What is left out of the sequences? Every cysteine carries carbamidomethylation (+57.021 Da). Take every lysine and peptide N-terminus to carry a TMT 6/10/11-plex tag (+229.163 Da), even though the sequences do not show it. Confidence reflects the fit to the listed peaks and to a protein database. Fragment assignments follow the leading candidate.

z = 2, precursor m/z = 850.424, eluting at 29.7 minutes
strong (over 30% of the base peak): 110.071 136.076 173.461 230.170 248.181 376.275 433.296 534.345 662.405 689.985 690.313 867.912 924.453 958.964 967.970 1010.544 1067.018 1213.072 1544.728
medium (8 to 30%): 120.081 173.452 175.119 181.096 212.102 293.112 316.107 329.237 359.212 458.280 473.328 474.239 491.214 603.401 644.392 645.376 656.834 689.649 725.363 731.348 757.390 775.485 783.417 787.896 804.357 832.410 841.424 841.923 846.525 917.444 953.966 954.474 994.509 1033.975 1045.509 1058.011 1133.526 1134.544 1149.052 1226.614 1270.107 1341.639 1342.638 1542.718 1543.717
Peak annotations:
ion	m/z
y1 +R	175.12
y6	783.42
y8 +NL	1010.54
y10 +TN[+0.9840]	1226.61
y11 +D	1341.64
b1 +E	359.21
b2 +D	474.24
b4 +TN[+0.9840]	690.31
b5 +N	804.36
b6 +L	917.44
b8-H2O	1133.53
p-H2O++	841.42
Imm-F	120.08
whole tag	230.17
p-H2O++ 13C	841.92
y11 13C	1342.64
Best hit: EDTN[+0.9840]NLFSVQFR
How sure: fairly high
PTMs: deamidation on N4
Formula: C72[13C]4H115N18[15N]O25
Calculated monoisotopic mass: 1698.8416 Da
Share of listed intensity explained: 21%
Bonds covered: 6 of 11
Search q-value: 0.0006
Source protein: Presequence protease, mitochondrial (PITRM1, Q5JRX3)
Organism: Homo sapiens

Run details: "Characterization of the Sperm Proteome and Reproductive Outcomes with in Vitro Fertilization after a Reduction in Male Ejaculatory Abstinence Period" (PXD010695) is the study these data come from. Species of origin: Homo sapiens. Sample details: material: sperm from semen; clinical group: normal. The proteins underwent trypsin digestion. MS/MS on Orbitrap Fusion, fragmentation by HCD.